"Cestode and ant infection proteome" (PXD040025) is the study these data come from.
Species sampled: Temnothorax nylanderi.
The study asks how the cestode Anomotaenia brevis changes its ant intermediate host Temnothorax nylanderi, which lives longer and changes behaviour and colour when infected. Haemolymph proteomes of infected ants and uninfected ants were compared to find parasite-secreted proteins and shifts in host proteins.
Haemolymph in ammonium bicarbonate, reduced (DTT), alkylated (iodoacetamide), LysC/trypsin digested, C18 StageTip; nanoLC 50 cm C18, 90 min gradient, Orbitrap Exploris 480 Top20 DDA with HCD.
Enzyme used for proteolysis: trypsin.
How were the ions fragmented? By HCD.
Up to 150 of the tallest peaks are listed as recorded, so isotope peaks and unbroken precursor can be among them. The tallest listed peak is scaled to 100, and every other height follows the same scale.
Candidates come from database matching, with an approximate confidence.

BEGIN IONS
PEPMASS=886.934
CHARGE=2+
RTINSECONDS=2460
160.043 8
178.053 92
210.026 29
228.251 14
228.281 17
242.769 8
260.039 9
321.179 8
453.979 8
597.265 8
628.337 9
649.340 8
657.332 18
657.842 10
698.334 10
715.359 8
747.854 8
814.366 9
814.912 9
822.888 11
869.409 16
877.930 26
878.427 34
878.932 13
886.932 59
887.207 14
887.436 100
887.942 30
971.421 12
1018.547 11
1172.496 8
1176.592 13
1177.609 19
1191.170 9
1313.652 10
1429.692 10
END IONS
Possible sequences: {"GSSLDHSANLYLH(cam)SSK": "40%"}
Precursor neutral mass: 1771.853 Da
Peak labels: y3 = 321.179, y5 = 628.337, y8 = 1018.547, y10 = 1176.592, y11 = 1313.652, y11 2+ = 657.332, y14 2+ = 814.912, b6 = 597.265, parent-H2O 2+ = 877.930, parent-NH3 2+ = 878.427, parent 2+ = 886.932, parent-NH3 2+ isotope = 878.932, parent 2+ isotope = 887.436, parent 2+ 2nd isotope = 887.942